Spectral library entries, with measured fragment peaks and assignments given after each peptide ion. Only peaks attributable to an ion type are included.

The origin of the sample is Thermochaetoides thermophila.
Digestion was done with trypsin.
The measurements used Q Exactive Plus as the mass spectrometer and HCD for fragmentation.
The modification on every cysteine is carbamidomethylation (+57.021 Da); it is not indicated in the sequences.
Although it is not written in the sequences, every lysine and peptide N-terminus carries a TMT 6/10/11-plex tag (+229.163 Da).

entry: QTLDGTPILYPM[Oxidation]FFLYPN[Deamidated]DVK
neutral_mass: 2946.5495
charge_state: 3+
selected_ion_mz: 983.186
masses: [1331.735, 1304.739, 1303.746, 1168.672, 1078.595, 1055.589, 1027.592, 965.512, 845.455, 827.446, 817.462, 802.448, 784.439, 751.378, 744.408, 705.398, 687.386, 652.314, 590.369, 539.232, 475.341, 401.728, 392.164, 376.273, 245.094, 230.170, 199.107, 136.075, 120.080]
heights: [44, 6, 6, 48, 7, 34, 7, 19, 50, 12, 8, 100, 9, 8, 6, 25, 21, 9, 24, 9, 22, 12, 23, 23, 25, 21, 9, 23, 11]
label: ["b10", "a10 13C", "a10", "b9", "y7", "b8", "a8", "y6", "b6", "b6-H2O", "a6", "y5", "y5-H2O", "y10-H2O++", "b5", "y4", "b4", "internal-PM[Oxidation]FFL", "y3", "internal-PM[Oxidation]FF", "y2", "y5++", "internal-PM[Oxidation]F", "y1", "internal-PM[Oxidation]", "whole tag", "internal-TP", "Y immonium", "F immonium"]
Chance of being right: 0.98

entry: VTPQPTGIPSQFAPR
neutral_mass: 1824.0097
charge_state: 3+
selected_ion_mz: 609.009
masses: [1170.624, 1152.612, 1073.573, 1023.599, 995.605, 972.524, 915.505, 910.518, 893.492, 892.500, 853.497, 802.419, 785.400, 784.407, 705.366, 655.396, 627.401, 618.335, 531.254, 490.275, 460.217, 430.285, 412.274, 401.712, 343.208, 329.237, 313.150, 295.139, 272.171, 256.129, 255.145, 238.118, 230.169, 226.118, 199.107, 181.097, 175.118, 171.112]
heights: [14, 3, 5, 5, 4, 12, 2, 27, 3, 3, 4, 100, 2, 3, 13, 60, 9, 5, 3, 5, 3, 32, 3, 9, 3, 5, 3, 2, 3, 6, 3, 9, 5, 4, 3, 5, 4, 3]
label: ["y11", "y11-H2O", "y10", "b8", "a8", "y9", "y8", "b7", "b7-NH3", "b7-H2O", "b6", "y7", "y7-NH3", "y7-H2O", "y6", "b4", "a4", "y5", "internal-PSQFA", "y4", "internal-PSQF", "b2", "b2-H2O", "y7++", "y3", "b1", "internal-PSQ", "internal-PSQ-H2O", "y2", "internal-PTG", "y2-NH3", "internal-PTG-H2O", "whole tag", "internal-PQ", "internal-TP", "internal-TP-H2O", "y1", "internal-GI"]
Chance of being right: 0.99